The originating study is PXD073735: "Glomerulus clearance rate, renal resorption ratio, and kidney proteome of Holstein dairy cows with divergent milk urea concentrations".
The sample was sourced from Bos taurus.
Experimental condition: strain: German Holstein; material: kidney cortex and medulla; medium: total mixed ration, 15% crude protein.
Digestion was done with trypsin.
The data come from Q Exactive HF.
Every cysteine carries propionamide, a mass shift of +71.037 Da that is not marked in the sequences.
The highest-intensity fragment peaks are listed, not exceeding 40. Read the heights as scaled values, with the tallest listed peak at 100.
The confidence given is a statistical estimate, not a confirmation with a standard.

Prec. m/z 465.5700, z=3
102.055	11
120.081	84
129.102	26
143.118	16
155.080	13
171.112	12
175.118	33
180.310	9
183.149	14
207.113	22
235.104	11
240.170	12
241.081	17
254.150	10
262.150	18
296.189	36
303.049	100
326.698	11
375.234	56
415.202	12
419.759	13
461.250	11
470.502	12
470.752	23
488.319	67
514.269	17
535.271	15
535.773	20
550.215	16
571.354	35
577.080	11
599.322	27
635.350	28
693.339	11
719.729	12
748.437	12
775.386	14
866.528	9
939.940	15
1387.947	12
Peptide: EESFGPIM(ox)IISR
How sure: 0.99
Mods: oxidation on M8
Molecular formula: C61H99N15O20S
Share of listed intensity explained: 43%
Species: Bos taurus
Neutral mass: 1393.688 Da
Residues whose order the peaks leave open: E1-G5
Assigned peaks:
- 102.055: a1
- 120.081: immonium F
- 175.118: y1
- 241.081: b2-H2O
- 262.150: y2
- 375.234: y3
- 415.202: int(GPIM(ox))
- 488.319: y4
- 550.215: b5
- 571.354: y5-CH4SO
- 635.350: y5
- 748.437: y6